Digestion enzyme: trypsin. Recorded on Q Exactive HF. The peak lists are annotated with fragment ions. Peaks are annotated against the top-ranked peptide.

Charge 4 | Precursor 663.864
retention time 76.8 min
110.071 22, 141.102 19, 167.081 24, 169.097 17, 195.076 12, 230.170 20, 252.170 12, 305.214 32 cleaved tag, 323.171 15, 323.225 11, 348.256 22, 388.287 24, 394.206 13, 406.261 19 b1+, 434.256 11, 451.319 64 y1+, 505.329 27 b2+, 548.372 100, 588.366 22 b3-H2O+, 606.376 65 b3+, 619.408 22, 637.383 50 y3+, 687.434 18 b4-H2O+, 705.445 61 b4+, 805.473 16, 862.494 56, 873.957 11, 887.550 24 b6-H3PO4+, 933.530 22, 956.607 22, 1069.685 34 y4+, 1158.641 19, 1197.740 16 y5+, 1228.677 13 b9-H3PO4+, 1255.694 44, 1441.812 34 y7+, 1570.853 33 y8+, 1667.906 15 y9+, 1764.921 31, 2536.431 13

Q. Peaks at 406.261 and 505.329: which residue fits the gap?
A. The gap is 99.068, which matches valine (V), residue mass 99.068.

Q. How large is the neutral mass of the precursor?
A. The calculation (m/z − 1.00728) × 4 returns 2651.427 Da.

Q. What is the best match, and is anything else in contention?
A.
1) (tmtpro)-TVTVIS(ph)PEDEQK(tmtpro)GEK(tmtpro) [firm]

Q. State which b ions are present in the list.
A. b1, b2, b3 and b4.

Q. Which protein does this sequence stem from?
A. SBF1/SBF2 domain-containing protein (6430548M08Rikl, A6IZL7), residues 270 to 284.